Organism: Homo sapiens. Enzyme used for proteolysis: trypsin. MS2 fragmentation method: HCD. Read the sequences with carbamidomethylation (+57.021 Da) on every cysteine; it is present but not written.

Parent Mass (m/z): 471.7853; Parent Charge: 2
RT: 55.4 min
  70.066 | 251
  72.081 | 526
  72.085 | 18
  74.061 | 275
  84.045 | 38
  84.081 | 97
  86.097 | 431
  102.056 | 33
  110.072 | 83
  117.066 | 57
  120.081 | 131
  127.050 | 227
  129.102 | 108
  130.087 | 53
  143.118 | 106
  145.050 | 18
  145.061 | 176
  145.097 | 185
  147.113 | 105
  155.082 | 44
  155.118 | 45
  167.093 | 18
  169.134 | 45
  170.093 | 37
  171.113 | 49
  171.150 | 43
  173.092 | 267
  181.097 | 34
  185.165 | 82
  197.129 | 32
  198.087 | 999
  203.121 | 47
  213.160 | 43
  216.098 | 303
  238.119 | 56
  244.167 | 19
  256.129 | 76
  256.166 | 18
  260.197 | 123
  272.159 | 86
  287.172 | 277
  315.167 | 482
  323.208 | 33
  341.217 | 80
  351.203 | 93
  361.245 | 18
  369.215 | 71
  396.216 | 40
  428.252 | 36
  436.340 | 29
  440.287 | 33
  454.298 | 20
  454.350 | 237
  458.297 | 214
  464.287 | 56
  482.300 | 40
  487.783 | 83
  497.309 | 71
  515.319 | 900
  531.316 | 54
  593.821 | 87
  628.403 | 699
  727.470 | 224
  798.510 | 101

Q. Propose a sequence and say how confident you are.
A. [+43.0058]-TAVLGPTLK [99%]

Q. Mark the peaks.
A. y1 147.11; y2 260.20; y3 361.25; y4 458.30; y5 515.32; y6 628.40; y7 727.47; y8 798.51; b1 145.06; b2 216.10; b3 315.17; b4 428.25; y1-18 129.10; y1-17 130.09; y4-18 440.29; y5-18 497.31; b2-18 198.09; a1 117.07; a3 287.17; int(AV-28) 143.12; int(GP) 155.08; int(AV) 171.11; int(VL-28) 185.17; int(VL) 213.16; int(GPT-18) 238.12; int(GPT) 256.13; int(AVLG) 341.22; int(LGPT) 369.22; imm P 70.07; imm V 72.08; imm T 74.06; imm K-17 84.08; imm L/I 86.10

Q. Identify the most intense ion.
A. The peak at m/z 198.087 is the ion b2-18, which here means the first 2 residues (TA), charge 1+ after loss of water.